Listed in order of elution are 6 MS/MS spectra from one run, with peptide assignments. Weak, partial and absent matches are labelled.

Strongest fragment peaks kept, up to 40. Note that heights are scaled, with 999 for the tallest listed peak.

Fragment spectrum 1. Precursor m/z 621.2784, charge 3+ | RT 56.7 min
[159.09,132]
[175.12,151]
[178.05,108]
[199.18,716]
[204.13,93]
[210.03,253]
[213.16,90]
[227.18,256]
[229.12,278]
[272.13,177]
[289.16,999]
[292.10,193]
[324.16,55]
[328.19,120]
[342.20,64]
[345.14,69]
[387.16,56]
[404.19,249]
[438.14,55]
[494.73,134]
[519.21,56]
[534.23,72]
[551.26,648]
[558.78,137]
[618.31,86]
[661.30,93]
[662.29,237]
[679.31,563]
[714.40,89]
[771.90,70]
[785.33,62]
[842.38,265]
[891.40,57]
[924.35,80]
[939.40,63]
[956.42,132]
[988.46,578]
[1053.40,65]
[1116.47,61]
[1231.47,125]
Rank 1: none found

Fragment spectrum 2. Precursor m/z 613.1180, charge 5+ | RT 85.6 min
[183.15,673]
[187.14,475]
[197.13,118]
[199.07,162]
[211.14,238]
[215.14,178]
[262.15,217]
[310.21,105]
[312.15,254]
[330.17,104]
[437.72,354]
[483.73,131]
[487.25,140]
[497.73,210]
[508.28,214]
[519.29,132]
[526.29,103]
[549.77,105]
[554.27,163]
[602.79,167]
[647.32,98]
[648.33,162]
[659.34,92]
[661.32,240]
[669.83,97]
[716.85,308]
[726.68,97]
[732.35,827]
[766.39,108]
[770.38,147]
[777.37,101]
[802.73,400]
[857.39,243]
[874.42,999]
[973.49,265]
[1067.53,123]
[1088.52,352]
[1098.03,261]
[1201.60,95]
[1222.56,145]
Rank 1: ESLLTLPLPNRPGGYDHLDVPEEKESR 0.90
Intensity explained: 70%; Bonds covered: 11 of 26
Peak assignments: 183.15: int LP-CO; 187.14: int LT-CO; 197.13: int VP; 199.07: b(2)-H2O; 211.14: int LP; 215.14: int LT; 262.15: y(2); 312.15: b(3)-H2O; 330.17: b(3); 437.72: y(7)²⁺; 487.25: y(8)²⁺; 519.29: y(4); 526.29: b(5)-H2O; 648.33: y(5); 661.32: y(11)-NH3²⁺; 669.83: y(11)²⁺; 732.35: y(19)³⁺; 777.37: y(6); 874.42: y(7); 973.49: y(8); 1088.52: y(9); 1098.03: y(19)²⁺; 1201.60: y(10)

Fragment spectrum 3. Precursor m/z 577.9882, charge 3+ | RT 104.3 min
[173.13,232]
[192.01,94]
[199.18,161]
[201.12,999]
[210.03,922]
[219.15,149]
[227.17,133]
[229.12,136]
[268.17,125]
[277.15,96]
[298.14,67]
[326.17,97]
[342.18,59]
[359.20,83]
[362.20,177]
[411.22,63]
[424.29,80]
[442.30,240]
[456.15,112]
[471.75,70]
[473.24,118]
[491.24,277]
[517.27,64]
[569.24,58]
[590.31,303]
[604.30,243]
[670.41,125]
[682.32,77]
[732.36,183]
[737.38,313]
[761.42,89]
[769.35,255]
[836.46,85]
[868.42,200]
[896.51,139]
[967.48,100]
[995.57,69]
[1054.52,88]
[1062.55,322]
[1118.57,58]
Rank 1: DISLKLPEVFVEGSAK 0.90
Intensity explained: 49%; Bonds covered: 7 of 15
Peak assignments: 201.12: a(2); 229.12: b(2); 298.14: b(3)-H2O; 326.17: int PEV; 362.20: y(4); 411.22: b(4)-H2O; 442.30: int ISLK; 473.24: y(5)-H2O; 491.24: y(5); 590.31: y(6); 670.41: b(6); 737.38: y(7); 836.46: y(8); 896.51: b(8); 995.57: b(9); 1062.55: y(10)

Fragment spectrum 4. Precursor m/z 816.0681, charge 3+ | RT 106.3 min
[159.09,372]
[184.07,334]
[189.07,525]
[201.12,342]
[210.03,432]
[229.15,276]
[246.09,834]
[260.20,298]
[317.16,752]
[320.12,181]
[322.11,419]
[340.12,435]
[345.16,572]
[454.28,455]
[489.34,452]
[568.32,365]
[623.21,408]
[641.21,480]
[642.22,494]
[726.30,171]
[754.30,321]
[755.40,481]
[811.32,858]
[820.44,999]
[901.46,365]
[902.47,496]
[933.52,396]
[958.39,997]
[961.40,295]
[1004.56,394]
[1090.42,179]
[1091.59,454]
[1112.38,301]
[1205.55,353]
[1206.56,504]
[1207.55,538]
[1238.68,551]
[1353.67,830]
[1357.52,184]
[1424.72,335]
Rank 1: GMGVVSAFGDTADFSAISEDTKLK 0.99
Intensity explained: 38%; Bonds covered: 11 of 23; Source protein: Alpha-1-antitrypsin homolog (LOC106608112, A0A1S3SAE4)
Peak assignments: 189.07: b(2); 246.09: b(3); 260.20: y(2); 317.16: a(4); 320.12: int FGD; 345.16: b(4); 489.34: y(4); 820.44: y(7); 933.52: y(8); 1004.56: y(9); 1091.59: y(10); 1353.67: y(12); 1424.72: y(13)

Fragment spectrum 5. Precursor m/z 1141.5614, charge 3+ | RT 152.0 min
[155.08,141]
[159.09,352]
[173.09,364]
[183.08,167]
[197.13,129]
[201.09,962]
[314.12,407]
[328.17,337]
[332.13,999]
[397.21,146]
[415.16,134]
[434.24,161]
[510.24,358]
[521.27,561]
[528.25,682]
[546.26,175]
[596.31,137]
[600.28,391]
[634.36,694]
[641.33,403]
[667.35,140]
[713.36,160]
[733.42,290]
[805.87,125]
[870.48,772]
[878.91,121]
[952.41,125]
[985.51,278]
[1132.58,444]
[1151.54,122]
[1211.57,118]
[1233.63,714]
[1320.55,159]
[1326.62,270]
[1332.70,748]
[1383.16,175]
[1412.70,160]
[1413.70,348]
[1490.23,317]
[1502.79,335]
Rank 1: EAMLTILNDLHEDDYFGIVTFDHVISTWK 0.99
Intensity explained: 71%; Bonds covered: 14 of 28; Source protein: Inter-alpha-trypsin inhibitor heavy chain H3 (LOC106565822, A0A1S3LD30)
Peak assignments: 159.09: imm. W; 173.09: a(2); 183.08: b(2)-H2O; 201.09: b(2); 314.12: b(3)-H2O; 332.13: b(3); 434.24: y(3); 521.27: y(4); 528.25: b(5)-H2O; 546.26: b(5); 634.36: y(5); 641.33: b(6)-H2O; 733.42: y(6); 805.87: b(14)²⁺; 870.48: y(7); 985.51: y(8); 1132.58: y(9); 1233.63: y(10); 1332.70: y(11); 1502.79: y(13)

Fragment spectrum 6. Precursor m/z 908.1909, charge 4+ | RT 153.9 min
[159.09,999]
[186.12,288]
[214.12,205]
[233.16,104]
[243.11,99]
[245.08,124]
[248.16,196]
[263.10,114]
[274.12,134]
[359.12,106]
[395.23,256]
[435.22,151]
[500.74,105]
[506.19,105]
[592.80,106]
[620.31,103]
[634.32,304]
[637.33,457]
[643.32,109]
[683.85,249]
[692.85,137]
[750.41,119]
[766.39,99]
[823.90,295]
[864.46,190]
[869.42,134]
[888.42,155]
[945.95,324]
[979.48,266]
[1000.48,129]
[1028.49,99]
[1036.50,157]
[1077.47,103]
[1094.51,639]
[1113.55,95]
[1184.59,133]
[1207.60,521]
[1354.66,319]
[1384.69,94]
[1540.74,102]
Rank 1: NVNKEFHMLATVFDENLSWFLDDNINQFTK 0.99
Intensity explained: 94%; Bonds covered: 21 of 29; Source protein: ferroxidase (cp, A0A1S3KL83)
Peak assignments: 159.09: imm. W; 186.12: a(2); 214.12: b(2); 243.11: int NQ; 245.08: int DE; 248.16: y(2); 263.10: int FD; 274.12: int SW; 359.12: int DEN; 395.23: y(3); 435.22: b(7)²⁺; 500.74: b(8)²⁺; 506.19: int FDEN; 592.80: b(10)²⁺; 620.31: y(5)-NH3; 634.32: b(11)-H2O²⁺; 637.33: y(5); 643.32: b(11)²⁺; 683.85: b(12)-H2O²⁺; 692.85: b(12)²⁺; 750.41: y(6); 766.39: b(13)²⁺; 823.90: b(14)²⁺; 864.46: y(7); 869.42: b(7); 888.42: b(15)²⁺; 979.48: y(8); 1000.48: b(8); 1036.50: b(26)³⁺; 1077.47: y(9)-NH3; 1094.51: y(9); 1113.55: b(9); 1184.59: b(10); 1207.60: y(10); 1354.66: y(11); 1384.69: b(12); 1540.74: y(12)

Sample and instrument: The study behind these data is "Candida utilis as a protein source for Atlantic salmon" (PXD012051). In terms of species, the sample is from Salmo salar. Conditions of this sample: material: blood plasma. Protease: trypsin. These spectra were measured on Q Exactive.